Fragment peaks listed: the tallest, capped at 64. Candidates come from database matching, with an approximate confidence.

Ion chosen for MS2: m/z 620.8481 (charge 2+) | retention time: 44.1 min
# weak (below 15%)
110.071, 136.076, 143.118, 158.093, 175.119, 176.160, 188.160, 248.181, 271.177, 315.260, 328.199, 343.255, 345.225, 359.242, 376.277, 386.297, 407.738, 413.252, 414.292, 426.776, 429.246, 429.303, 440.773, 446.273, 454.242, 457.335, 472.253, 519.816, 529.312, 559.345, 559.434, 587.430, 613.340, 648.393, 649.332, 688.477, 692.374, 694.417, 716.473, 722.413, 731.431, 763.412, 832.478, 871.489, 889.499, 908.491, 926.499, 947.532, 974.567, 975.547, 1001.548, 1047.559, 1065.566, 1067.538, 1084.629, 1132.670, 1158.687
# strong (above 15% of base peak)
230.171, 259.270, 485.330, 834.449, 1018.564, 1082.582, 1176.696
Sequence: [+229.1629]-LAAYM[+15.9949]TGIR
Probability: 0.99
PTMs: a TMT 6/10/11-plex tag on the N-terminus and oxidation on M5
Chemical formula: C52[13C]4H94N13[15N]O15S
Theoretical neutral mass: 1239.6848 Da
Mass error: -2.6 ppm
Bonds covered: 7 of 8
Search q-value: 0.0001
Species: Bacillus subtilis
Assigned peaks: y1 175.12 | y3 345.23 | y4 446.27 | b1 343.26 | b2 414.29 | b3 485.33 | b4 648.39 | y1-NH3 158.09 | y2-NH3 271.18 | y3-NH3 328.20 | y4-NH3 429.25 | y5-CH4SO 529.31 | y6-CH4SO 692.37 | y7-CH4SO 763.41 | y8-CH4SO 834.45 | b5-CH4SO 731.43 | b6-CH4SO 832.48 | b7-CH4SO 889.50 | a1 315.26 | a2 386.30 | a3 457.34 | Y immonium 136.08 | tag ion 230.17

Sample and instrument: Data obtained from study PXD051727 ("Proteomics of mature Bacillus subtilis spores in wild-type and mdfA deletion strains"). Sample organism: Bacillus subtilis PY79. The sample: strain: PY79; material: mature spores; extract: high pH reversed-phase peptide fraction; fraction: 5. Digested with trypsin. The instrument in this experiment was Orbitrap Fusion.